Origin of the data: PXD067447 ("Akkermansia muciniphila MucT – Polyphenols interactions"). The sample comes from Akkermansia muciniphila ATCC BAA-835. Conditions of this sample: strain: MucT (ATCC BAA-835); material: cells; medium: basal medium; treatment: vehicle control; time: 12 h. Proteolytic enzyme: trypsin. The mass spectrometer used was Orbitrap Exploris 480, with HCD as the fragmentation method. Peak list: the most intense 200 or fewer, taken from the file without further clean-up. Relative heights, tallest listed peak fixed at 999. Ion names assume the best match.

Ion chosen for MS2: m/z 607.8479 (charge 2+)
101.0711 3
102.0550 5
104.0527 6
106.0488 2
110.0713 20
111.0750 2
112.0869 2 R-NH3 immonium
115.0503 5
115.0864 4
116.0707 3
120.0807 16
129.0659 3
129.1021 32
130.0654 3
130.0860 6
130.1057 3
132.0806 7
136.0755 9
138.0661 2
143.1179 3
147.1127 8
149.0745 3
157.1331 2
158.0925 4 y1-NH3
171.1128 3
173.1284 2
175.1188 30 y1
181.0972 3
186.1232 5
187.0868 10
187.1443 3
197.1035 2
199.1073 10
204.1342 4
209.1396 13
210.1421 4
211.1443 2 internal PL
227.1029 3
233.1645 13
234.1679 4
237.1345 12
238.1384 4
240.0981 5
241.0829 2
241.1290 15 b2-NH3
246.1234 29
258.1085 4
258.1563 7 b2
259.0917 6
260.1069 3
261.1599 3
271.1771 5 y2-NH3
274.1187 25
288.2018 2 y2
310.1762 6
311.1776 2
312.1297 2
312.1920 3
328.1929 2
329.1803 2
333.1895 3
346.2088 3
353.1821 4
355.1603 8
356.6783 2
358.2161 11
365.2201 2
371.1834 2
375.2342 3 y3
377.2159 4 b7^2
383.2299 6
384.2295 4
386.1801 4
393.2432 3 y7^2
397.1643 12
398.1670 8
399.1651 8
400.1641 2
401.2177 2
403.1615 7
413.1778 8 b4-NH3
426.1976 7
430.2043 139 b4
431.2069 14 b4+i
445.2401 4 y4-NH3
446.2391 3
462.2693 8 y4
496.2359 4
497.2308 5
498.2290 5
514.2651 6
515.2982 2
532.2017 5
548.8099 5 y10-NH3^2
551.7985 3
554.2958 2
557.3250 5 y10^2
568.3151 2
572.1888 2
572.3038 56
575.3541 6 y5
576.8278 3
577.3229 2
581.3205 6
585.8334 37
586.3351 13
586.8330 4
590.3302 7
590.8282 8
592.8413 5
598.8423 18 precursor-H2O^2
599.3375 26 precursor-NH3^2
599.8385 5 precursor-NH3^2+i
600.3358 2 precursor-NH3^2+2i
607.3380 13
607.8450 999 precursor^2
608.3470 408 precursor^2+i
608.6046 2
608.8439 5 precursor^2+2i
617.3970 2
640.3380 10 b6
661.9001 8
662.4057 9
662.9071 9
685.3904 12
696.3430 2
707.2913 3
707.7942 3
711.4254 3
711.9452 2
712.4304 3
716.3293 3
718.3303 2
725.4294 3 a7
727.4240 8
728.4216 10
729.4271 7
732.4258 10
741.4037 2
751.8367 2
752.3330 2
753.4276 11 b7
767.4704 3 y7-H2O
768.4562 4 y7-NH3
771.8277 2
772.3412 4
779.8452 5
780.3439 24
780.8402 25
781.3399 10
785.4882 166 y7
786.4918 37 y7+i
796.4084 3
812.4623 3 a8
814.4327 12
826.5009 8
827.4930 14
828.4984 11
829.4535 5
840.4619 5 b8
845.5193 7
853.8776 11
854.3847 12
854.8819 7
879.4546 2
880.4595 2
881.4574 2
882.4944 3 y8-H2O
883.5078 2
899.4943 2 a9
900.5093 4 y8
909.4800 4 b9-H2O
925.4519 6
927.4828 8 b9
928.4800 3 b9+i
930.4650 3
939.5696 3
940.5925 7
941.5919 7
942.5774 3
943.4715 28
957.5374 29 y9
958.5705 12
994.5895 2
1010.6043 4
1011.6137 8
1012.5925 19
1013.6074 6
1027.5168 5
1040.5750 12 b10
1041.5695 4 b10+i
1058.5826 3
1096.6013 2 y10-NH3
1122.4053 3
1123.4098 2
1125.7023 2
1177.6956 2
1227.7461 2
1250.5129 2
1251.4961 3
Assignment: TRGDPLLSSLR [firm]
Modifications: none
Formula: C51H91N17O17
Monoisotopic mass: 1213.6779 Da
Bond coverage: 9 of 10
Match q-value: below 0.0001
Taxon: Akkermansia muciniphila
Precursor neutral mass: 1213.681 Da
Stretches of unproven order: P5-L6
Likely also present: MQHVPTIAIVGRPNVGK (3+, m/z 606.35): 147.11 [y1]; 204.13 [y2]; 260.11 [b2]; 397.16 [b3]; 496.24 [b4]; 727.42 [y7]; 939.57 [y9]